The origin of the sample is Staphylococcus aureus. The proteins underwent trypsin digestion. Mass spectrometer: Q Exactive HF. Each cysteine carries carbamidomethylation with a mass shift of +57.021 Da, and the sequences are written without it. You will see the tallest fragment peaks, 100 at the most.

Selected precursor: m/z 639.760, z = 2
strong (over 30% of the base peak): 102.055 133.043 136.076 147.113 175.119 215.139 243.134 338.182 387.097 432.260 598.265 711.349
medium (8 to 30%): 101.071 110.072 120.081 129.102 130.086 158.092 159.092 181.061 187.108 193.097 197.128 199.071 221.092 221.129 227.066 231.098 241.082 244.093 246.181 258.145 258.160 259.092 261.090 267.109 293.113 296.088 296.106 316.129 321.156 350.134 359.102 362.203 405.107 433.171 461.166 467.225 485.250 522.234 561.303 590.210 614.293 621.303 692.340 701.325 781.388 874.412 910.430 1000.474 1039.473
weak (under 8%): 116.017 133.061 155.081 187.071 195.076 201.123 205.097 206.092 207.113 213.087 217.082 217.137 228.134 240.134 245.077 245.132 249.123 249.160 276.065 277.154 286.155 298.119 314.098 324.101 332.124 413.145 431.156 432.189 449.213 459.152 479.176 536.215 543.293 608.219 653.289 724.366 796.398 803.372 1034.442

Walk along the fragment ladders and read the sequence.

Neutral precursor mass: 1277.505 Da, from m/z 639.760 at charge 2+.

y ladder from the C-terminus, baseline water + proton = 19.018:
y1 175.119: +156.101 = R
y2 338.182: +163.063 = Y
y3 467.225: +129.043 = E
y4 598.265: +131.040 = M
y5 711.349: +113.084 = L/I
y6 874.412: +163.063 = Y
y7 1034.442: +160.030 = C(+57.02)
Step from the final y ion to the whole peptide (MH+): 244.07 = a gap that may be D + E, or M(+15.99) + P (this step gives no order)

b series read N-terminus first; origin at a proton (1.007):
b2 245.077: +244.070 = a gap that may be D + E, or M(+15.99) + P (this step gives no order)
b3 405.107: +160.030 = C(+57.02)

Partial sequence: [244.070]CYLMEYR. L is written for L/I.

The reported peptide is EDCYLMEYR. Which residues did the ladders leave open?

ED weighs 244.070, for the gap of 244.070.
The peptide's calculated mass is 1277.506 Da.

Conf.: 99%
Ion assignments: 102.055 a1, 133.043 immonium C(cam), 136.076 immonium Y, 158.092 y1-NH3, 175.119 y1, 217.082 a2, 227.066 b2-H2O, 245.077 b2, 321.156 y2-NH3, 338.182 y2, 387.097 b3-H2O, 405.107 b3, 449.213 y3-H2O, 467.225 y3, 598.265 y4, 711.349 y5, 874.412 y6, 1034.442 y7